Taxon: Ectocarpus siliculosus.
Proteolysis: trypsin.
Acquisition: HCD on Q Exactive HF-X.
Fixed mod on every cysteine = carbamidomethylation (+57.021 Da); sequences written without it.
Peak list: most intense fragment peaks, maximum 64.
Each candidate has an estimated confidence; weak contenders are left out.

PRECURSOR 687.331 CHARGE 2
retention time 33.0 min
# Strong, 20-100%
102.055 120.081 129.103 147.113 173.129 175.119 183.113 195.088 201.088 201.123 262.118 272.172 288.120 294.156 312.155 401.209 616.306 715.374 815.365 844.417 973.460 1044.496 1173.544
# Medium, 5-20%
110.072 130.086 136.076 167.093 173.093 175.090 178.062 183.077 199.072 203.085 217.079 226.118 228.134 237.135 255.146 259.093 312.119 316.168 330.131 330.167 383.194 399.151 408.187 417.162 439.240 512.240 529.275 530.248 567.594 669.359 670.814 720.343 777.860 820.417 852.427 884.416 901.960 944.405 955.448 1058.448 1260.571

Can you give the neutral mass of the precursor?
1372.647 Da, found by subtracting 1.00728 from the m/z and multiplying the difference by 2.

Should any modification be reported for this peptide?
No modifications to list.

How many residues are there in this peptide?
12 amino acid residues.

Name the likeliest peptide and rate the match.
1. LSEAEEVSQEPR 99%

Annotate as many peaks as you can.
imm(E) (102.06), internal EA-CO (173.09), a2 (173.13), y1 (175.12), internal EA-H2O (183.08), b2-H2O (183.11), internal EA (201.09), b2 (201.12), y2-NH3 (255.15), internal EE (259.09), y2 (272.17), internal SEA (288.12), internal EAE-H2O (312.12), b3-H2O (312.16), internal EAE (330.13), b3 (330.17), b4-H2O (383.19), internal SEAE (417.16), b5-H2O (512.24), y4 (529.28), b5 (530.25), y5 (616.31), y6 (715.37), y7 (844.42), y9 (1044.50), y10 (1173.54), y11 (1260.57)

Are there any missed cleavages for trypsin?
Count: 0.

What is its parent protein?
Villin villin (VIL1-1, D7FSI9), residues 537 to 548.

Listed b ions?
b2, b3 and b5.

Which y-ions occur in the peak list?
y1, y2, y4, y5, y6, y7, y9, y10 and y11.